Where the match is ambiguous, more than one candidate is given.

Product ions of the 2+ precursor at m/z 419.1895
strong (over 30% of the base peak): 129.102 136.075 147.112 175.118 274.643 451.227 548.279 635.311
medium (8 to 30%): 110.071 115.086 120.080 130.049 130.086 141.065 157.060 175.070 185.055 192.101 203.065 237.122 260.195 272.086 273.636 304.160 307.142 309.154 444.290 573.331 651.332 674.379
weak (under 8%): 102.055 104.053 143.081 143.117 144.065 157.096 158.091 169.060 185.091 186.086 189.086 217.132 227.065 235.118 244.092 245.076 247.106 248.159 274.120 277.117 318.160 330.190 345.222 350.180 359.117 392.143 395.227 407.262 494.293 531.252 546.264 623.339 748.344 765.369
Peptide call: DSSPFER
Posterior probability: 95%
Runners-up: n/a
Precursor mass error: -2.4 ppm; Share of listed intensity explained: 50%; Bonds covered: 5 of 6; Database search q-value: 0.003; Protein: Gelsolin-like protein 1 (LOC116300251, A0A6P8IEX9); Position in protein: 212-218; Order taken from the database: D1-S2
Explained peaks:
  548.279 y4
  274.643 y4^2
  635.311 y5
  451.227 y3
  175.118 y1
  175.070 a2
  185.055 b2-H2O
  120.080 imm(F)
  272.086 b3-H2O
  309.154 y5-H2O^2
  304.160 y2
  203.065 b2
  531.252 y4-NH3
  157.096 int(SP-CO)
  102.055 imm(E)
  318.160 y5^2
  158.091 y1-NH3
  277.117 int(FE)
  185.091 int(SP)

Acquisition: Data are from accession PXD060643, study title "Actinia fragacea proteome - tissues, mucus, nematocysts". Sampled organism(s): Actinia fragacea. Sample conditions: extract: SDT buffer protein extract, trypsin digest. Proteolysis was carried out with trypsin. Setup: Q Exactive HF, HCD.